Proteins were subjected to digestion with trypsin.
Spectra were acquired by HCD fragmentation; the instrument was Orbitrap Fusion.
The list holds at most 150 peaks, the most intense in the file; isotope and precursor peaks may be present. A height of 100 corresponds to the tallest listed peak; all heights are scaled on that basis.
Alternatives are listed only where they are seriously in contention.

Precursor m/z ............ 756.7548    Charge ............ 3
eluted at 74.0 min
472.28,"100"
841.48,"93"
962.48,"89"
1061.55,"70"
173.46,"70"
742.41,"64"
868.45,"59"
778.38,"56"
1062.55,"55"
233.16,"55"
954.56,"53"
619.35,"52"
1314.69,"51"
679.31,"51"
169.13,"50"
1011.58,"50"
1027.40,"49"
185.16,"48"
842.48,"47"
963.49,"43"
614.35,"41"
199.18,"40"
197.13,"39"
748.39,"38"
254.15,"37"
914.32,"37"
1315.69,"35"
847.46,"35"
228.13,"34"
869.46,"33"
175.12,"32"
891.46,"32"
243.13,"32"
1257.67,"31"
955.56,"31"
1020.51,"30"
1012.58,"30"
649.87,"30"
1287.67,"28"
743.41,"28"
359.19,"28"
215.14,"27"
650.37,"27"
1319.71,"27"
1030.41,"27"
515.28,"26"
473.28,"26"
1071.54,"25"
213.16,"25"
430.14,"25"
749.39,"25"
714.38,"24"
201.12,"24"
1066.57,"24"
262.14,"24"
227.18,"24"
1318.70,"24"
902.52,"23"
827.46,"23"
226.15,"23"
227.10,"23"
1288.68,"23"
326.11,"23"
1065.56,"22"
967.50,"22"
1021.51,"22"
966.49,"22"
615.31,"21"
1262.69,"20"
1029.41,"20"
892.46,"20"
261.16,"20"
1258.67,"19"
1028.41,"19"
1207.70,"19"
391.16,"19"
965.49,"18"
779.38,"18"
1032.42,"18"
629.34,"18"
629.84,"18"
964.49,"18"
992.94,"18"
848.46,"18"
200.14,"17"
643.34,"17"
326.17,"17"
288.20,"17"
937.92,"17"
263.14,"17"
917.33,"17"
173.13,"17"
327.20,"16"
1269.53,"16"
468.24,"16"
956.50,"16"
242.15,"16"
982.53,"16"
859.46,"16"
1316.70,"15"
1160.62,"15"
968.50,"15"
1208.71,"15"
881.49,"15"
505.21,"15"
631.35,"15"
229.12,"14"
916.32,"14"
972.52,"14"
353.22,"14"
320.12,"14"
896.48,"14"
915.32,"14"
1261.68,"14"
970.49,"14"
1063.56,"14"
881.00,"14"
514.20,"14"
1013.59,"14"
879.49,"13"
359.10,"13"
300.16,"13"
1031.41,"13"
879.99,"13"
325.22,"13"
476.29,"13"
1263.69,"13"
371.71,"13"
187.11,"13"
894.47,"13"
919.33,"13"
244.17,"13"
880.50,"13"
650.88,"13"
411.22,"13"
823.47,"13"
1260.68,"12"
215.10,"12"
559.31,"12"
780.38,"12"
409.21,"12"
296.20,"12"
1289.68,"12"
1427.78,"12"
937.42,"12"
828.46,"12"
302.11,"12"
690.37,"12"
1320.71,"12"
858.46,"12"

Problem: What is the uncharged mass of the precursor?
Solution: Neutral mass: 2267.243 Da; formula: (m/z − 1.00728) × 3.

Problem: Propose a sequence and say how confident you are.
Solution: SKGEIVQVIGPVVDVEFPLDK, probability 99%

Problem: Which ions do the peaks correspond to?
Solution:
254.15 → internal GPV
262.14 → y_2
296.20 → internal PVV
300.16 → internal GEI
326.17 → internal PLD
327.20 → internal VQV
353.22 → internal GPVV
371.71 → b_7 2+
411.22 → internal PVVD
472.28 → y_4
473.28 → y_4 iso1
515.28 → b_5
614.35 → b_6
619.35 → y_5
629.34 → y_11 2+
629.84 → y_11 2+ iso1
742.41 → b_7
743.41 → b_7 iso1
748.39 → y_6
749.39 → y_6 iso1
823.47 → b_8-H2O
841.48 → b_8
842.48 → b_8 iso1
847.46 → y_7
848.46 → y_7 iso1
954.56 → b_9
955.56 → b_9 iso1
962.48 → y_8
963.49 → y_8 iso1
964.49 → y_8 iso2
965.49 → y_8 iso3
1011.58 → b_10
1012.58 → b_10 iso1
1013.59 → b_10 iso2
1061.55 → y_9
1062.55 → y_9 iso1
1063.56 → y_9 iso2
1160.62 → y_10
1207.70 → b_12
1208.71 → b_12 iso1
1257.67 → y_11
1258.67 → y_11 iso1
1314.69 → y_12
1315.69 → y_12 iso1
1316.70 → y_12 iso2
1427.78 → y_13

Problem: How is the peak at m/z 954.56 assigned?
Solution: m/z 954.56 corresponds to b_9, i.e. the first 9 residues (SKGEIVQVI), charge 1+.

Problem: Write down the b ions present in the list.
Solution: b5, b6, b7, b8, b9, b10 and b12.

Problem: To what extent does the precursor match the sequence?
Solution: Expected m/z 756.7544; deviation +0.6 ppm.

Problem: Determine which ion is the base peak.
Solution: The identity of the m/z 472.28 peak is y_4: the last 4 residues (PLDK), charge 1+.